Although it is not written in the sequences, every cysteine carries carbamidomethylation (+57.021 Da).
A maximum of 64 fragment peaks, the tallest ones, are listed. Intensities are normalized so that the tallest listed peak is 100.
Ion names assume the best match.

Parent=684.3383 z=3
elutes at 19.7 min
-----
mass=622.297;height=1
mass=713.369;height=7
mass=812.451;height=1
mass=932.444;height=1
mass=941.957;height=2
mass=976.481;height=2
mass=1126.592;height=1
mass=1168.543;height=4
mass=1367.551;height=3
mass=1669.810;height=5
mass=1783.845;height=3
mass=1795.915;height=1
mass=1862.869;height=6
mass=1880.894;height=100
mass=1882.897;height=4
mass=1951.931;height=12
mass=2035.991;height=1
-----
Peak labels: 713.369: y6, 812.451: y7 +V, 1126.592: y10 +ADK, 1669.810: y15, 1783.845: y16 +N, 1880.894: y17 +P, 1951.931: y18 +A, 976.481: y18++, 1862.869: y17-H2O, 932.444: y17-NH3++
Shortlist:
1. VAPNGEELDADKVPNFHAK	90%
Mass error: -9.2 ppm
Explained intensity: 89%
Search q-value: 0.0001
Termini: one end was not made by the enzyme
Order not shown by the fragments: G5-D9, A10-K12, P14-K19

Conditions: Material from Periconia digitata was analysed. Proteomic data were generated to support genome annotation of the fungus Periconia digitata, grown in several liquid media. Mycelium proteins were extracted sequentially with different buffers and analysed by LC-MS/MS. Conditions of this sample: strain: Y3 (CNCM I-4278); material: mycelium. Peptides were generated by digestion with trypsin. The instrument was timsTOF Pro.